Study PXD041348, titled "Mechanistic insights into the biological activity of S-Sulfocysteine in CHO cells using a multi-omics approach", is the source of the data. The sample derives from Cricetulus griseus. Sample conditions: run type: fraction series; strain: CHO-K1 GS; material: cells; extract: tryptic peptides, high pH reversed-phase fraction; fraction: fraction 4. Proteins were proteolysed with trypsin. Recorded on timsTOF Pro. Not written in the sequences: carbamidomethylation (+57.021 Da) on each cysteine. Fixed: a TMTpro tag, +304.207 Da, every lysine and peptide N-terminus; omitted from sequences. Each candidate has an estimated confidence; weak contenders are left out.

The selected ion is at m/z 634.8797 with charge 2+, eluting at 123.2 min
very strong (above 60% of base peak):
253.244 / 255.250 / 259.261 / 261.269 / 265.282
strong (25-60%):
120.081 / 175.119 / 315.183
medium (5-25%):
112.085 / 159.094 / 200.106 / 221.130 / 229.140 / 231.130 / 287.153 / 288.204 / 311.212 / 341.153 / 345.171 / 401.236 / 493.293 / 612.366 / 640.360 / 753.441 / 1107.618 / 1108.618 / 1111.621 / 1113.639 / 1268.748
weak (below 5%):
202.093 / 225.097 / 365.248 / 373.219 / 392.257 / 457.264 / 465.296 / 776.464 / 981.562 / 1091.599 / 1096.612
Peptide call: STFLIDLR [secure, 98%]
Mods: only the fixed ones
Elemental formula: C52[13C]7H98N12[15N]2O16
Intensity explained: 26%
Backbone bonds with an ion: 5 of 7
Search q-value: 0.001
Observed mass: 1267.745 Da
Cleavage: one end was not made by the enzyme
Residues whose order the peaks leave open: S1-T2, I5-D6
Peak annotations: 112.085 -> imm. R-NH3; 120.081 -> imm. F; 175.119 -> y1; 288.204 -> y2; 465.296 -> a2; 493.293 -> b2; 612.366 -> a3; 640.360 -> b3; 753.441 -> b4; 776.464 -> y6; 981.562 -> b6; 1268.748 -> p